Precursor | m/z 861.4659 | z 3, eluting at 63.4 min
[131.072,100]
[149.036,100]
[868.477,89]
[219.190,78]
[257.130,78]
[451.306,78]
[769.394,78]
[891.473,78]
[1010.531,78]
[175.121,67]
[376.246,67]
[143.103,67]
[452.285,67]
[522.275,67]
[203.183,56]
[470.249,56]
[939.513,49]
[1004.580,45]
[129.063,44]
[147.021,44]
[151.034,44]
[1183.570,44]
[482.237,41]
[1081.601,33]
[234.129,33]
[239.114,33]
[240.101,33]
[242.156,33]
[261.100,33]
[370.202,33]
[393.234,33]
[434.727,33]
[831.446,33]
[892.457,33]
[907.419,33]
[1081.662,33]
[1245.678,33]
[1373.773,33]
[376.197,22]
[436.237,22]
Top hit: [iTRAQ8plex]-AYTEVAAAQQQLLQQLEFAR
Reliability: 99%
PTMs: an iTRAQ 8-plex tag on the N-terminus
Formula: C108[13C]7H184N31[15N]O35
Monoisotopic mass: 2581.3807 Da
Error: -1.9 ppm
Cleavages seen: 12 of 19
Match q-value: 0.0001
Protein's organism: Homo sapiens
Order taken from the database: Y2-E4, Q11-L13, Q14-L16, F18-A19
Peak assignments: 175.121 [y1], 376.197 [y3-NH3], 376.246 [b1], 393.234 [y3], 522.275 [y4], 769.394 [b4], 868.477 [b5], 891.473 [y7], 939.513 [b6], 1010.531 [b7], 1081.601 [b8], 1245.678 [y10], 1373.773 [y11]

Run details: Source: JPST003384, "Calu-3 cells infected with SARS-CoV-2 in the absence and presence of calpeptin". Material from Homo sapiens was analysed. Recorded for this sample: strain: Calu-3; material: cells. Protease used: trypsin. Measurements were performed with TripleTOF 5600 as the instrument.